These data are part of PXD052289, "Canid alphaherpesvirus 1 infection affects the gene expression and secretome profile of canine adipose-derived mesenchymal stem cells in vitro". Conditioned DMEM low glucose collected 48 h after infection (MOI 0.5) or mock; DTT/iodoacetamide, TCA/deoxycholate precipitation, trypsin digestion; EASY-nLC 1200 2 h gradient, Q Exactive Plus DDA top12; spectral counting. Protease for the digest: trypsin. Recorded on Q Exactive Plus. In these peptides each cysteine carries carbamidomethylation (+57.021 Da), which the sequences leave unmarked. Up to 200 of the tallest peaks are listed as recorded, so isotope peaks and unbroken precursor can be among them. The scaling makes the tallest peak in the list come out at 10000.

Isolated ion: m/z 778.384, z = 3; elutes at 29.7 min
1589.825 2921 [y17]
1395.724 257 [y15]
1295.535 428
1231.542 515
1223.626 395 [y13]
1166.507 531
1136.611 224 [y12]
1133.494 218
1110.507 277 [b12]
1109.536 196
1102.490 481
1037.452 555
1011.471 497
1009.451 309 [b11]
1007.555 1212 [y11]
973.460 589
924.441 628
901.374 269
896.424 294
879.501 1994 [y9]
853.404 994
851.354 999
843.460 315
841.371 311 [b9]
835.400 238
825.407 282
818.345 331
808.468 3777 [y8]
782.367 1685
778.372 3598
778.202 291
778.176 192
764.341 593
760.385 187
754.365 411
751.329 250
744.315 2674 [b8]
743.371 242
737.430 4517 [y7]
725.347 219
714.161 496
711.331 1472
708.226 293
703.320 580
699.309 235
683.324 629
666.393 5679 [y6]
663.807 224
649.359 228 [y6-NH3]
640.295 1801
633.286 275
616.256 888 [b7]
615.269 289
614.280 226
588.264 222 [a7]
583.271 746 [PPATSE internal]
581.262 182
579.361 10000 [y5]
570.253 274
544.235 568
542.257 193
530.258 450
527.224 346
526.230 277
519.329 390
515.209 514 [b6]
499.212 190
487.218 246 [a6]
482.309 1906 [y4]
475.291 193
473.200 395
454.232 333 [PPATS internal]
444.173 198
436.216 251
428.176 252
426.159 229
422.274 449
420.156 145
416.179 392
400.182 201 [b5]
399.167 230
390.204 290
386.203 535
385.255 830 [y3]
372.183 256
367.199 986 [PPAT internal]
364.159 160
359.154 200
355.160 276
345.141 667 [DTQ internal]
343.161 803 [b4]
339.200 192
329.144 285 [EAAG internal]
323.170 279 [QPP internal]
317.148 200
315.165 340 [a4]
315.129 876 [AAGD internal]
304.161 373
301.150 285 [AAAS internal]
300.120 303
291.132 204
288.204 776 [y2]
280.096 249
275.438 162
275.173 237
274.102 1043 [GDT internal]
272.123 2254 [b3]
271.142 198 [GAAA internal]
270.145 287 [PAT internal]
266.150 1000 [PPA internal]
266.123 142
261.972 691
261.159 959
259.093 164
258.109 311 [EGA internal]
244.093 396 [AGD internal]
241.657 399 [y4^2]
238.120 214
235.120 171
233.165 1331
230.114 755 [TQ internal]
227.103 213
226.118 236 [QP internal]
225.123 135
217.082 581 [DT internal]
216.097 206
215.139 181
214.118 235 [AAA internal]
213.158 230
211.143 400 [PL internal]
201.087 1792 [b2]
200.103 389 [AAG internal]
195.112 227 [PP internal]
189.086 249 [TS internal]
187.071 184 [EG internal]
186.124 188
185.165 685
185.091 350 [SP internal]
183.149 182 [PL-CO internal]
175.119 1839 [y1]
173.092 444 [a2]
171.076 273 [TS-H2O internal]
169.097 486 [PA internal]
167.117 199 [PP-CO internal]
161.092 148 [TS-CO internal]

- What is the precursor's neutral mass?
  2332.130 Da, from (m/z − 1.00728) × 3.

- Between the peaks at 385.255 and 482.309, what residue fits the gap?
  Gap of 97.054 observed, consistent with residue mass 97.053 for proline (P).

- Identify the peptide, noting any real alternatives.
    AEAAGDTQPPATSEGAAAASPPPLR	99%
Looks chimeric with: FLEESVSM(ox)SPEER, 2+, precursor 778.35. Ions: 261.159 is b2 | 304.161 is y2 | 390.204 is b3 | 530.258 is y4 | 851.354 is y7 | 1037.452 is y9 | 1295.535 is y11